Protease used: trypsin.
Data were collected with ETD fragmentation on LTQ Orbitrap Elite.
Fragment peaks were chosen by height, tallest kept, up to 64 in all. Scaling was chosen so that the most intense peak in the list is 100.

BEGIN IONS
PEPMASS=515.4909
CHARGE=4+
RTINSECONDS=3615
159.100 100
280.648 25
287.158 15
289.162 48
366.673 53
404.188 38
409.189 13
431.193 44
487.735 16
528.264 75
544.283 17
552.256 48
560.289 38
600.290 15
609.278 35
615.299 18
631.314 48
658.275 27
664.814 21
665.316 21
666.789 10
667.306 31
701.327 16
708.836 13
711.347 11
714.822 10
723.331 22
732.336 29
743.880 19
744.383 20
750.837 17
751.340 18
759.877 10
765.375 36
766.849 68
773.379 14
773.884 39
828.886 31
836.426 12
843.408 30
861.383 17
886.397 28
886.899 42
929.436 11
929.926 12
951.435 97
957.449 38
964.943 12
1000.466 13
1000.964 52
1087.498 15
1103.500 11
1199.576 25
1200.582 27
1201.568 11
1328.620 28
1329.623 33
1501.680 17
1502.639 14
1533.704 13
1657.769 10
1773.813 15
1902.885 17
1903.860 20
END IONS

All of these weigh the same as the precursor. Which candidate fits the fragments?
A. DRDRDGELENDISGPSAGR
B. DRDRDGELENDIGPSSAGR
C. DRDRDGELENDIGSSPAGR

Candidate A. The matched c and z ions number 30 for A, 28 for B and 28 for C.

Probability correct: 99%
Peak identities: 544.283 is y6 | 631.314 is y7 | 159.100 is z1 | 287.158 is z3 | 528.264 is z6 | 615.299 is z7 | 843.408 is z9 | 957.449 is z10 | 1199.576 is z12 | 600.290 is z12^2+ | 1328.620 is z13 | 664.814 is z13^2+ | 750.837 is z15^2+ | 828.886 is z16^2+ | 886.397 is z17^2+ | 289.162 is c2 | 404.188 is c3 | 560.289 is c4 | 280.648 is c4^2+ | 732.336 is c6 | 366.673 is c6^2+ | 861.383 is c7 | 431.193 is c7^2+ | 487.735 is c8^2+ | 1103.500 is c9 | 552.256 is c9^2+ | 609.278 is c10^2+ | 666.789 is c11^2+ | 723.331 is c12^2+ | 766.849 is c13^2+ | 1773.813 is c16 | 951.435 is c18^2+ | 1087.498 is z11+H | 1200.582 is z12+H | 1329.623 is z13+H | 1501.680 is z15+H | 1657.769 is z16+H | 665.316 is z13^2+ 13C | 751.340 is z15^2+ 13C | 886.899 is z17^2+ 13C